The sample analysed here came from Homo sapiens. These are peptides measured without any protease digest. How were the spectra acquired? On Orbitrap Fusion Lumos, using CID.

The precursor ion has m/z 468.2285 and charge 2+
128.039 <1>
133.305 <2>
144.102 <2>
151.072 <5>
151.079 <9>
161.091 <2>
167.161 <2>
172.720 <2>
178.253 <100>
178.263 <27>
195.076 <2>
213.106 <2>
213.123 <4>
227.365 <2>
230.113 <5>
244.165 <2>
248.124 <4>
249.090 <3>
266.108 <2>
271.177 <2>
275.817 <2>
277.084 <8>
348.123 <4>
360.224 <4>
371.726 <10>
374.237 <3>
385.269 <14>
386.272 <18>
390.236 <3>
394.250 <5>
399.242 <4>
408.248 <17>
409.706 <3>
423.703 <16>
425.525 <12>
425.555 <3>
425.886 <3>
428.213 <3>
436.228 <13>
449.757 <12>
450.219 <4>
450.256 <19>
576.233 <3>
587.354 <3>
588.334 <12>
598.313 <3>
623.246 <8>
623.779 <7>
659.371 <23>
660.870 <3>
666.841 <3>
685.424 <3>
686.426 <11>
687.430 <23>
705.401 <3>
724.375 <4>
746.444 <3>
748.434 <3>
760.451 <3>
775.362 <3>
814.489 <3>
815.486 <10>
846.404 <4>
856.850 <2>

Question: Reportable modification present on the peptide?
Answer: Yes, the following: oxidation on M1.

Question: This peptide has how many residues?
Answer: Peptide length = 9 residues.

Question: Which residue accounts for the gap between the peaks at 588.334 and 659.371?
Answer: For a gap of 71.037, the match is alanine (A), with residue mass 71.037.

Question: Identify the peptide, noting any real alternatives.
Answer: M(ox)EADLKAAA, probability 99%

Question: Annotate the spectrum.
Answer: 161.091 (y2); 249.090 (a2); 277.084 (b2); 348.123 (b3); 360.224 (y4); 423.703 (b8^2); 436.228 (p-64^2); 576.233 (b5); 588.334 (y6); 659.371 (y7); 775.362 (b7); 846.404 (b8)

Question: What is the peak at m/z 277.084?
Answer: m/z 277.084 is labelled b2, which refers to the first 2 residues (ME), charge 1+.

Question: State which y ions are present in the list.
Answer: y2, y4, y6 and y7.

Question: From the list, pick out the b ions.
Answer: b2, b3, b5, b7 and b8.